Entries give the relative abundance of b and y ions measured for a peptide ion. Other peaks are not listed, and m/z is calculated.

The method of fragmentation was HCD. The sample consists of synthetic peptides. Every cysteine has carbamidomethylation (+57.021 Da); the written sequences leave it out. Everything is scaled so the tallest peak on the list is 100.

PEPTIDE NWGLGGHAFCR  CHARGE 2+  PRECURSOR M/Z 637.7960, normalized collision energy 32
* 175.1190 -> 12 (y1)
* 301.1295 -> 52 (b2)
* 335.1496 -> 7 (y2)
* 345.6606 -> 6 (y5^2)
* 358.1510 -> 38 (b3)
* 374.1714 -> 3 (y6^2)
* 402.6821 -> 14 (y7^2)
* 459.2242 -> 10 (y8^2)
* 471.2350 -> 2 (b4)
* 482.2180 -> 12 (y3)
* 487.7349 -> 33 (y9^2)
* 553.2551 -> 21 (y4)
* 580.7745 -> 17 (y10^2)
* 690.3140 -> 12 (y5)
* 722.3369 -> 2 (b7)
* 747.3355 -> 17 (y6)
* 793.3740 -> 3 (b8)
* 804.3570 -> 80 (y7)
* 917.4410 -> 25 (y8)
* 940.4424 -> 1 (b9)
* 974.4625 -> 100 (y9)

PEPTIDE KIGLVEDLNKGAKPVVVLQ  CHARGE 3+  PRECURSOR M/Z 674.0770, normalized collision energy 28
* 147.0764 -> 98 (y1)
* 242.1863 -> 5 (b2)
* 260.1605 -> 65 (y2)
* 359.2289 -> 5 (y3)
* 412.2918 -> 5 (b4)
* 511.3603 -> 4 (b5)
* 619.8588 -> 5 (b12^2)
* 683.9062 -> 11 (b13^2)
* 755.4298 -> 14 (b7)
* 755.4354 -> 14 (y14^2)
* 781.9669 -> 10 (b15^2)
* 831.5011 -> 33 (b16^2)
* 881.0353 -> 100 (b17^2)
* 890.0223 -> 24 (y17^2)
* 910.5720 -> 8 (y9)
* 937.5773 -> 88 (b18^2)
* 946.5644 -> 15 (y18^2)
* 982.5568 -> 7 (b9)

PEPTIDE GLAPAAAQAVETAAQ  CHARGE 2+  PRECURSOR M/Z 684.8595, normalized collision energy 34
* 147.0764 -> 100 (y1)
* 171.1128 -> 34 (b2)
* 218.1135 -> 53 (y2)
* 242.1499 -> 14 (b3)
* 289.1506 -> 6 (y3)
* 339.2027 -> 4 (b4)
* 390.1983 -> 5 (y4)
* 410.2398 -> 6 (b5)
* 481.2769 -> 11 (b6)
* 519.2409 -> 3 (y5)
* 552.3140 -> 6 (b7)
* 618.3093 -> 1 (y6)
* 680.3726 -> 10 (b8)
* 751.4097 -> 7 (b9)
* 850.4781 -> 3 (b10)
* 979.5208 -> 2 (b11)
* 1127.5691 -> 1 (y12)

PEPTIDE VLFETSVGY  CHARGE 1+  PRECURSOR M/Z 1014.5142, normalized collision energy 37
* 182.0812 -> 8 (y1)
* 213.1598 -> 100 (b2)
* 239.1026 -> 15 (y2)
* 338.1711 -> 4 (y3)
* 360.2282 -> 24 (b3)
* 489.2708 -> 9 (b4)
* 590.3184 -> 1 (b5)
* 677.3505 -> 1 (b6)

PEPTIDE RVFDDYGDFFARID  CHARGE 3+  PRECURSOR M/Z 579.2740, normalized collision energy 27
* 134.0448 -> 5 (y1)
* 247.1288 -> 5 (y2)
* 256.1768 -> 4 (b2)
* 311.1714 -> 11 (y5^2)
* 317.1532 -> 2 (b5^2)
* 384.7056 -> 14 (y6^2)
* 398.6848 -> 3 (b6^2)
* 403.2299 -> 18 (y3)
* 427.1956 -> 6 (b7^2)
* 470.7298 -> 1 (y8^2)
* 474.2671 -> 91 (y4)
* 484.7090 -> 4 (b8^2)
* 518.2722 -> 10 (b4)
* 552.2615 -> 1 (y9^2)
* 558.2433 -> 1 (b9^2)
* 621.3355 -> 100 (y5)
* 633.2991 -> 91 (b5)
* 745.3466 -> 14 (b12^2)
* 768.4039 -> 30 (y6)
* 796.3624 -> 17 (b6)
* 801.8886 -> 3 (b13^2)
* 853.3839 -> 15 (b7)
* 883.4308 -> 12 (y7)
* 940.4523 -> 15 (y8)
* 968.4108 -> 63 (b8)
* 1115.4792 -> 15 (b9)
* 1262.5476 -> 1 (b10)

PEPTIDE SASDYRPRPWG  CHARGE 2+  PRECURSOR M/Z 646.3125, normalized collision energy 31
* 159.0764 -> 10 (b2)
* 359.1714 -> 10 (y3)
* 466.2485 -> 100 (y7^2)
* 467.2305 -> 12 (b8^2)
* 523.7620 -> 3 (y8^2)
* 567.2780 -> 4 (y9^2)
* 608.7965 -> 3 (b10^2)
* 612.3253 -> 22 (y5)
* 680.2998 -> 7 (b6)
* 933.4537 -> 2 (b8)
* 1030.5065 -> 2 (b9)

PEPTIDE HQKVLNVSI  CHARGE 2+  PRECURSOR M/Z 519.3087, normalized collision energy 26
* 110.0706 -> 32 (immonium H)
* 132.1019 -> 27 (y1)
* 219.1339 -> 77 (y2)
* 266.1248 -> 19 (b2)
* 410.2454 -> 100 (b7^2)
* 453.7614 -> 92 (b8^2)
* 606.3722 -> 21 (b5)
* 720.4152 -> 32 (b6)
* 772.4927 -> 18 (y7)
* 819.4835 -> 40 (b7)
* 900.5513 -> 34 (y8)

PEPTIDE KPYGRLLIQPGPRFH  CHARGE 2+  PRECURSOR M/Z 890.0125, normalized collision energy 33
* 156.0768 -> 100 (y1)
* 226.1550 -> 20 (b2)
* 303.1452 -> 31 (y2)
* 389.2183 -> 9 (b3)
* 476.2616 -> 6 (y8^2)
* 535.3295 -> 9 (b9^2)
* 556.2991 -> 28 (y4)
* 602.3409 -> 22 (b5)
* 613.3205 -> 8 (y5)
* 710.3733 -> 52 (y6)
* 715.4250 -> 6 (b6)
* 738.9435 -> 32 (b13^2)
* 812.4777 -> 27 (b14^2)
* 825.9650 -> 16 (y14^2)
* 828.5090 -> 10 (b7)
* 838.4318 -> 19 (y7)

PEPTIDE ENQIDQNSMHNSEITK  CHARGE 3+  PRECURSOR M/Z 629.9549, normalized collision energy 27
* 147.1128 -> 12 (y1)
* 244.0928 -> 11 (b2)
* 248.1605 -> 10 (y2)
* 372.1514 -> 5 (b3)
* 523.7504 -> 4 (y9^2)
* 580.7719 -> 15 (y10^2)
* 644.8011 -> 9 (y11^2)
* 702.3146 -> 100 (y12^2)
* 758.8566 -> 49 (y13^2)
* 822.8859 -> 10 (y14^2)
* 828.4210 -> 4 (y7)
* 1046.4935 -> 9 (y9)

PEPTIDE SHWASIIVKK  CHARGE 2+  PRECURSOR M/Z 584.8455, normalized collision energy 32
* 147.1128 -> 16 (y1)
* 225.0982 -> 100 (b2)
* 275.2078 -> 16 (y2)
* 374.2762 -> 8 (y3)
* 411.1775 -> 23 (b3)
* 482.2146 -> 8 (b4)
* 487.3603 -> 4 (y4)
* 541.3295 -> 12 (y9^2)
* 569.2466 -> 6 (b5)
* 600.4443 -> 1 (y5)
* 682.3307 -> 8 (b6)
* 687.4763 -> 7 (y6)
* 758.5134 -> 24 (y7)
* 795.4148 -> 14 (b7)
* 894.4832 -> 12 (b8)
* 944.5928 -> 52 (y8)